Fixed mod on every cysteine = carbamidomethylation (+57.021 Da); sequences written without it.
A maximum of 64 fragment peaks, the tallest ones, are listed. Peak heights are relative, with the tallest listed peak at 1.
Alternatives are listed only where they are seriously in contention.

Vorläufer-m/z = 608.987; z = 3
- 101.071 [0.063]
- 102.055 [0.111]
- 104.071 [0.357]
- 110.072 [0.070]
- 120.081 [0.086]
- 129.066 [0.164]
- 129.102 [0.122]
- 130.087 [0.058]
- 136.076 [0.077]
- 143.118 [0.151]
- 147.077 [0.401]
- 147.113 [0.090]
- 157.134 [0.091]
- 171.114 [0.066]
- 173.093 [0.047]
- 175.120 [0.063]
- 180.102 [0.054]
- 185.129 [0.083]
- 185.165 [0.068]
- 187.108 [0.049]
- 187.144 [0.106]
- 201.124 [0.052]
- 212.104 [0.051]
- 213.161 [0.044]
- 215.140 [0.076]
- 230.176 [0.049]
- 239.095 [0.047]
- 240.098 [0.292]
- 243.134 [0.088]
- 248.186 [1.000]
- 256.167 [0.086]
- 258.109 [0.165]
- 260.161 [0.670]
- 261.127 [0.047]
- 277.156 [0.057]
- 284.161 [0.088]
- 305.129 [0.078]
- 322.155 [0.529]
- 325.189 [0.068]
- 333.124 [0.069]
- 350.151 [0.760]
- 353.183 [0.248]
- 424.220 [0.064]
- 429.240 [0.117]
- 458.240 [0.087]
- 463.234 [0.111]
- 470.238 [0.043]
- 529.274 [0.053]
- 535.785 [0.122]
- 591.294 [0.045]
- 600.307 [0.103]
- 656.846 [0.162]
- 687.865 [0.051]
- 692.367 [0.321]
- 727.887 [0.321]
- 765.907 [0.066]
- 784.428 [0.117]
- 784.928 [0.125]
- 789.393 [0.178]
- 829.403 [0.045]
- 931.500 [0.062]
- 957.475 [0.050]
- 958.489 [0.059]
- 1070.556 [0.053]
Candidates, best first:
1. EQLAALELQDREPGQK | 0.99
Modifications: none; Elemental formula: C77H129N23O28; Intensity explained: 30%; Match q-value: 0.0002; Neutral mass: 1823.939 Da
Explained peaks: Q immonium at 101.07; a1 at 102.06; y1-H2O at 129.10; y1-NH3 at 130.09; y1 at 147.11; b2-H2O at 240.10; int LAA at 256.17; b2 at 258.11; b3-H2O at 353.18; b4-H2O at 424.22; y8-H2O(2+) at 470.24; y9(2+) at 535.79; y10-H2O(2+) at 591.29; y10(2+) at 600.31; y11(2+) at 656.85; y12(2+) at 692.37; y13(2+) at 727.89; y14(2+) at 784.43; y14(2+) isotope at 784.93; y8 at 957.48; y9 at 1070.56

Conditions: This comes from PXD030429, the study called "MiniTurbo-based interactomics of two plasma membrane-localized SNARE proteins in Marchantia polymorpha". Material from Marchantia polymorpha was analysed. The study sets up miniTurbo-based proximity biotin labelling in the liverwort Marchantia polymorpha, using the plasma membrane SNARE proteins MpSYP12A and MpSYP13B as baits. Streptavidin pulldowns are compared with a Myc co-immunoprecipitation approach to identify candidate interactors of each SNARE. Proteins were proteolysed with trypsin. Fragmentation: HCD; instrument: Q Exactive.